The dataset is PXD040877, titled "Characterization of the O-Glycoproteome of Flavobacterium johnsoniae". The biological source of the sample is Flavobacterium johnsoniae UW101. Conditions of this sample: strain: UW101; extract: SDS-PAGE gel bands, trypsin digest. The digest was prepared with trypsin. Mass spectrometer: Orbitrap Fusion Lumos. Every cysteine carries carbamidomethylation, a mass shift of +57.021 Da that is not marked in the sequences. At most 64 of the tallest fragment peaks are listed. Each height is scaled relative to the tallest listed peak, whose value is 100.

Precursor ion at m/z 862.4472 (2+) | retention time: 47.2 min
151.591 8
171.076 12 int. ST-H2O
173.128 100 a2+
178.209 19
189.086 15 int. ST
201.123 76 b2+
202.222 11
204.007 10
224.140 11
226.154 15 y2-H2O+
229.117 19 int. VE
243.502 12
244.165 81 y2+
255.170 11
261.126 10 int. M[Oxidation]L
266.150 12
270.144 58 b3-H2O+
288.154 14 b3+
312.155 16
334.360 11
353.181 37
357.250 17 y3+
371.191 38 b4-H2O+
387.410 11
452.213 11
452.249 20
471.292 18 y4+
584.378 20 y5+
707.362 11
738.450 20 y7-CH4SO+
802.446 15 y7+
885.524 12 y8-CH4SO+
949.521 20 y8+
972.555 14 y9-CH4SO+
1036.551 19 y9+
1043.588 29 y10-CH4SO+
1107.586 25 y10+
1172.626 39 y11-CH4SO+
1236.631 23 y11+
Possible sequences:
1. SLSTVEASFAM[Oxidation]LNLPK, probability 0.99
Chemical formula: C76H126N18O25S | Calculated monoisotopic mass: 1722.8862 Da | Error: -3.7 ppm | Share of listed intensity explained: 77% | Backbone bonds with an ion: 11 of 15 | Source protein: D-lactate dehydrogenase (Cytochrome) (Fjoh_4811, A5FAF2) | Residues: 876-891 | Organism: Flavobacterium johnsoniae | Precursor neutral mass: 1722.880 Da